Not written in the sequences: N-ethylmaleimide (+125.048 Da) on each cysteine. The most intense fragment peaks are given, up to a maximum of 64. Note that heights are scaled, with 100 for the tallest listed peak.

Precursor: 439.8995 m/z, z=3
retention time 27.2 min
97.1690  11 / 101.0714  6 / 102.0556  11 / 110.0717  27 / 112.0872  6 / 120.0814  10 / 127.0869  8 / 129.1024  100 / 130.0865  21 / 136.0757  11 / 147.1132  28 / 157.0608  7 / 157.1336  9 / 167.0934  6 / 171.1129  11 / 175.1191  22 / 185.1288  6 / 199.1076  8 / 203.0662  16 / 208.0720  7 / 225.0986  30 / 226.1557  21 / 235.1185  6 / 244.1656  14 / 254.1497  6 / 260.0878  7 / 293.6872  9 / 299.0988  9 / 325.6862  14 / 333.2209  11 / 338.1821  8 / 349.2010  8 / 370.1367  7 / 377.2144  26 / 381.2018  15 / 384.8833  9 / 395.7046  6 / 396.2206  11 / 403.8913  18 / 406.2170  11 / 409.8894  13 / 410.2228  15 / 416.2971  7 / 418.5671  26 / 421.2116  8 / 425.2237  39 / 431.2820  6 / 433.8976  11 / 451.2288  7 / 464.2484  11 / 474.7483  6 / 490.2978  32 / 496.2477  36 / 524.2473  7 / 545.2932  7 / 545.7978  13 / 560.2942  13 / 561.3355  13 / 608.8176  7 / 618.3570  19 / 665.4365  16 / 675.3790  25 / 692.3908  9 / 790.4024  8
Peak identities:
y1-H2O 129.10
y8++ 496.25
y1 147.11
p-CH4SO+++ 418.57
y1-NH3 130.09
y6-H2O++ 381.20
y5++ 325.69
y9++ 560.29
Imm-E 102.06
y8-CH4SO++ 464.25
a2 171.11
p-H2O+++ 433.90
y10+++ 406.22
y5-CH4SO++ 293.69
b2 199.11
y10++ 608.82
y3 416.30
Imm-R-NH3 112.09
Likeliest peptide: TPKPDESM[Oxidation]IRK
Assignment confidence: 99%
PTMs: oxidation on M8 | Formula: C55H96N16O19S | Calculated mass: 1316.6758 Da | Backbone bonds with an ion: 6 of 10

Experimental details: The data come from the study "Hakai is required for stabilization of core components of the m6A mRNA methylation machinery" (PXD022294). The sample was sourced from Drosophila melanogaster. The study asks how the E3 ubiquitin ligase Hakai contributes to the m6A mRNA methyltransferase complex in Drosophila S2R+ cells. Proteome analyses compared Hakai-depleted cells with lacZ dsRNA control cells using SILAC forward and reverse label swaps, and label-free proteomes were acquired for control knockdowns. Sample details: strain: S2R+; material: cells; genotype: control knockdown (lacZ dsRNA). Cleavage enzyme: trypsin. Instrument and fragmentation method: Q Exactive Plus, HCD.